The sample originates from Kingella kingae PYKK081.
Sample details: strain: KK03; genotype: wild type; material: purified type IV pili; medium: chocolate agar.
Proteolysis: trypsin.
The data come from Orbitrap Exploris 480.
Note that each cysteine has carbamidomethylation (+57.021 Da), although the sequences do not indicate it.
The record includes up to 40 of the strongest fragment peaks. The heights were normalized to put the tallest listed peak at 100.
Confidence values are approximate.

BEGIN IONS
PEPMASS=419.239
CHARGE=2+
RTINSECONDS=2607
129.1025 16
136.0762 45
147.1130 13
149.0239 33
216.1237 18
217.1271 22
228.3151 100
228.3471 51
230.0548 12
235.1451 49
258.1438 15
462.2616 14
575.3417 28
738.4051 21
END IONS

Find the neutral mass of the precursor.
(m/z − 1.00728) × 2 = 836.463 Da.

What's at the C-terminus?
It is lysine (K).

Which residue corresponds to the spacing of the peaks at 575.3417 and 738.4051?
The spacing comes out at 163.0634. That corresponds to tyrosine (Y), residue mass 163.0633.

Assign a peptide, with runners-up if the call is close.
1. VYLSVEK [99%]

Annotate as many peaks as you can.
  129.1025 y1-18
  136.0762 imm. Y
  147.1130 y1
  235.1451 a2
  258.1438 y2-18
  462.2616 y4
  575.3417 y5
  738.4051 y6

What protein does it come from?
TPR repeat-containing protein NMB0313 (NCTC10529_01326, A0AAX2J3Y3), residues 475 to 481.

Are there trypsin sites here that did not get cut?
None.